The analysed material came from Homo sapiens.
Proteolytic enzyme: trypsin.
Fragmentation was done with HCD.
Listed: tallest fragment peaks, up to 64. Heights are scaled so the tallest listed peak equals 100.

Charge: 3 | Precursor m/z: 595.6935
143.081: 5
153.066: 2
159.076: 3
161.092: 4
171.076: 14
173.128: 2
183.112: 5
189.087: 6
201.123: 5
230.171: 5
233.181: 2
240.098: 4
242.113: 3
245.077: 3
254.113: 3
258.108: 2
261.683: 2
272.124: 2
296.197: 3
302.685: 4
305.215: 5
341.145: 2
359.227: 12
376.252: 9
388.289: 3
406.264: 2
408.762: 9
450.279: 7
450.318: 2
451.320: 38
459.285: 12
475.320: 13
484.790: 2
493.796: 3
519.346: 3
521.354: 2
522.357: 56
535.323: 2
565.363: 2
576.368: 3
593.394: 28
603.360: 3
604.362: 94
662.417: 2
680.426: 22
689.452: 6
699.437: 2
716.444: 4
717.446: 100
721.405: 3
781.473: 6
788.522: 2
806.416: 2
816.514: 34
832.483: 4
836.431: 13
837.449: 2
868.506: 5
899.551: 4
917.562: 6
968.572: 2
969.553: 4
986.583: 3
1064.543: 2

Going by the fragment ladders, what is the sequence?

The neutral mass is 1784.059 Da for the 3+ precursor at m/z 595.6935.

y-ion series, C-terminus onward, starting at 19.018 (water plus a proton):
y1 451.320: +432.302 = K(+304.21)
y2 522.357: +71.037 = A
y3 593.394: +71.037 = A
y4 680.426: +87.032 = S
y5 781.473: +101.047 = T
y6 868.506: +87.033 = S
y7 969.553: +101.047 = T
From the last y ion up to MH+: 815.51 = a gap, not read here

b series | from N-terminus | start H+ (1.007):
b1 376.252: +375.245 = A with the terminal +304.21
b2 475.320: +99.068 = V
b3 604.362: +129.042 = E
b4 717.446: +113.084 = L/I
b5 816.514: +99.068 = V
b6 917.562: +101.048 = T

Spectrum assigned to (tmtpro)-AVEIVTSTSAAK(tmtpro) (calc. 1784.054 Da). Note that the steps do not separate L from I.

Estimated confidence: 99%
Fragment matches: {"b4": 717.446, "b3": 604.362, "y2": 522.357, "y1": 451.320, "b5": 816.514, "y3": 593.394, "y4": 680.426, "int TS-H2O": 171.076, "b2": 475.320, "b1": 376.252, "a4": 689.452, "y5": 781.473, "int TS": 189.087, "b6": 917.562, "int VT-H2O": 183.112, "y6": 868.506, "int VT": 201.123, "int AA": 143.081, "whole tag": 305.215, "int TS-CO": 161.092, "b6-H2O": 899.551, "y7": 969.553, "a3": 576.368, "b7-H2O": 986.583, "int SA": 159.076, "y4-H2O": 662.417, "b4-H2O": 699.437, "y2(2+)": 261.683, "int VT-CO": 173.128, "a5": 788.522}